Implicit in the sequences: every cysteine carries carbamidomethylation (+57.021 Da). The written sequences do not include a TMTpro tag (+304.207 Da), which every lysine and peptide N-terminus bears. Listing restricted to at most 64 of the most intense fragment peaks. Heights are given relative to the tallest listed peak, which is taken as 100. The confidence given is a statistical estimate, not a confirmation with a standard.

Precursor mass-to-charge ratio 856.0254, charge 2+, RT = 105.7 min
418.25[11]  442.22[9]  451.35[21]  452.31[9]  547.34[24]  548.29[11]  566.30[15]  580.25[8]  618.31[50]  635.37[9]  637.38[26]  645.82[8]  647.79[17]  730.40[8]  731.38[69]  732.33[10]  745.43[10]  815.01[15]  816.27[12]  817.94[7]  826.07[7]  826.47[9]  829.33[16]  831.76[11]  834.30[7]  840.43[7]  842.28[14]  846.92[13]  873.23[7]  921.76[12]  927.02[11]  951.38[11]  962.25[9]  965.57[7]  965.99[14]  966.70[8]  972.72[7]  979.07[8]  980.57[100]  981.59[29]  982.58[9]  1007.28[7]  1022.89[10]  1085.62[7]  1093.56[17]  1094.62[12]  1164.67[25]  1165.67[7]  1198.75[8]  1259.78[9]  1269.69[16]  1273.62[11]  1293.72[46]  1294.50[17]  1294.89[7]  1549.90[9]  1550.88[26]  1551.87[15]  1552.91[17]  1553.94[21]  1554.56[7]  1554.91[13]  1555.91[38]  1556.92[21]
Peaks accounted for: 442.22 [y4], 826.47 [y8], 980.57 [y10], 1093.56 [y11], 1164.67 [y12], 1293.72 [y13], 418.25 [b1], 547.34 [b2], 618.31 [b3], 731.38 [b4], 972.72 [b7], 1085.62 [b8], 1198.75 [b9], 1269.69 [b10], 846.92 [prec-H2O(2+)], 548.29 [b2 13C], 732.33 [b4 13C], 981.59 [y10 13C], 1094.62 [y11 13C], 1165.67 [y12 13C]
Best match: LEALPGSLLAPLGR [very strong, 99%]
Mods: only the fixed ones
Monoisotopic mass: 1710.0364 Da
Precursor error: -0.1 ppm
Share of listed intensity explained: 46%
Backbone bonds with an ion: 9 of 13

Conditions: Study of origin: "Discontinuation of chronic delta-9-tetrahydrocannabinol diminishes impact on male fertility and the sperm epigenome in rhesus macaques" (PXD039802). The biological material was derived from Macaca mulatta. Recorded for this sample: run type: fraction series; material: seminal fluid; mixed conditions: pre-THC, moderate THC, heavy THC and post-discontinuation samples plus pooled reference. Peptides were produced with trypsin as the protease. Instrument = Orbitrap Fusion. Fragment m/z values are accurate only to about 0.5.